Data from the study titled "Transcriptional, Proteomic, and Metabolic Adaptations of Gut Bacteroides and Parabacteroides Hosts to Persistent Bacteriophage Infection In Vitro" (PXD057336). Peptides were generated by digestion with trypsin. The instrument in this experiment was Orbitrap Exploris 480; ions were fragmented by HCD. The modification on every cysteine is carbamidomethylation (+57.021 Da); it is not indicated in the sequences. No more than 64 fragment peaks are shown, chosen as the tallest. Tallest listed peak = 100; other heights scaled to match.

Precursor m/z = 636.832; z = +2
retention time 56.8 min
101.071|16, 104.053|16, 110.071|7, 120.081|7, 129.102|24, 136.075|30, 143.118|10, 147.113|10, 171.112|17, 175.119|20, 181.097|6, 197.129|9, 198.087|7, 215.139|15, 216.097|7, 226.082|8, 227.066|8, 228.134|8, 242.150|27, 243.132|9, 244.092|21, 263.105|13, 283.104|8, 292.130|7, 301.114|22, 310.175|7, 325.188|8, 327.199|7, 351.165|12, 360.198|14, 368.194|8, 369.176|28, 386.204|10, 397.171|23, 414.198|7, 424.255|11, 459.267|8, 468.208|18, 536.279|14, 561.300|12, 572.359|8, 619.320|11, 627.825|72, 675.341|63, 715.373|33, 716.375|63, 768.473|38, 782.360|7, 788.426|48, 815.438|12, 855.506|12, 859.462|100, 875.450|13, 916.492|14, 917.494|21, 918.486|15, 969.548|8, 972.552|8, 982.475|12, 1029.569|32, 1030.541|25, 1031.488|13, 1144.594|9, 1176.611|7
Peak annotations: 175.119 is y1 | 561.300 is y5 | 675.341 is y6 | 788.426 is y7 | 859.462 is y8 | 972.552 is y9 | 1029.569 is y10 | 1144.594 is y11 | 244.092 is b2 | 301.114 is b3 | 414.198 is b4 | 386.204 is y7-NH3^2 | 226.082 is b2-H2O | 227.066 is b2-NH3 | 283.104 is b3-H2O | 397.171 is b4-NH3 | 468.208 is b5-NH3 | 782.360 is b8-NH3 | 101.071 is a1 | 216.097 is a2 | 627.825 is p-H2O^2 | 143.118 is int(GI-CO) | 171.112 is int(GI) | 215.139 is int(LE-CO) | 228.134 is int(IN) | 242.150 is int(GIA) | 243.132 is int(LE)
Top hit: QDGIAINSGLER
Match probability: 0.99
Mods: none; Intensity explained: 52%; Bond coverage: 8 of 11; Neutral mass: 1271.649 Da